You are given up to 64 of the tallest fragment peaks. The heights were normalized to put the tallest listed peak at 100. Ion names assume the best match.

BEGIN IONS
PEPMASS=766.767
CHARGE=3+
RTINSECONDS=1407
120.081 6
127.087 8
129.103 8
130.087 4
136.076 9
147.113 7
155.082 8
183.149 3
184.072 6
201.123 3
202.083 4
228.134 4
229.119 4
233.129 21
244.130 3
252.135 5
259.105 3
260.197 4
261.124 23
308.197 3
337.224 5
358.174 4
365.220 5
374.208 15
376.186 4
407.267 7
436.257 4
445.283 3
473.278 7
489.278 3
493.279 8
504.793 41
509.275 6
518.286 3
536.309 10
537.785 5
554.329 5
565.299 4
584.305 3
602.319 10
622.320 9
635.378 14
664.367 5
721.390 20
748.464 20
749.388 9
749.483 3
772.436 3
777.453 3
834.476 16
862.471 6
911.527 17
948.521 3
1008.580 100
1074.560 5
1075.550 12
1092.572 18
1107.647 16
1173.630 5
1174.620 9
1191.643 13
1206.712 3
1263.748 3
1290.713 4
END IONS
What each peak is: 147.113 (y1 +K), 260.197 (y2 +L), 407.267 (y3 +F), 536.309 (y4 +E), 635.378 (y5 +V), 748.464 (y6 +I), 911.527 (y7 +Y), 1008.580 (y8 +P), 504.793 (y8++), 1107.647 (y9 +V), 554.329 (y9++), 1206.712 (y10 +V), 1263.748 (y11 +G), 155.082 (b2 +GP), 252.135 (b3 +P), 365.220 (b4 +I), 493.279 (b5 +Q), 622.320 (b6 +E), 721.390 (b7 +V), 834.476 (b8 +I), 948.521 (b9 +N), 1092.572 (b11 +SG), 1191.643 (b12 +V), 1290.713 (b13 +V), 129.103 (y1-H2O), 130.087 (y1-NH3), 1074.560 (b11-H2O), 1075.550 (b11-NH3), 1173.630 (b12-H2O), 1174.620 (b12-NH3), 127.087 (a2), 337.224 (a4), 184.072 (int NS-H2O), 201.123 (int EV-CO), 202.083 (int NS), 228.134 (int IN), 229.119 (int EV), 233.129 (int PY-CO), 244.130 (int SGV), 259.105 (int NSG), 261.124 (int PY), 308.197 (int PPI), 358.174 (int NSGV), 374.208 (int PYI), 376.186 (int VEF), 436.257 (int PPIQ), 473.278 (int VPYI), 565.299 (int PPIQE), 602.319 (int PYIVE), 664.367 (int PPIQEV), 749.388 (int PYIVEF), 120.081 (imm. F), 136.076 (imm. Y)
Assignment: GPPIQEVINSGVVPYIVEFLK, probability 99%
Modifications: none
Molecular formula: C109H172N24O30
Explained intensity: 93%
Backbone bonds with an ion: 19 of 20
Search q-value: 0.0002
From protein: Importin subunit alpha (PF3D7_0812400, Q8IAW0)
Position in protein: 124-144
Protein's organism: Plasmodium falciparum
Measured neutral mass: 2297.279 Da
Order not shown by the fragments: G1-P2

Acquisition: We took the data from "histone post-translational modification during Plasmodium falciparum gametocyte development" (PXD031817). Species sampled: Plasmodium falciparum 3D7. The study characterizes histone post-translational modifications in Plasmodium falciparum gametocytes across development. Histones were extracted from early (day 4, stage II), middle (day 8, stage III-IV) and late (day 12, stage V) gametocytes and analysed by mass spectrometry. The protein sample was treated with trypsin for digestion. The peptides were measured on Q Exactive Plus.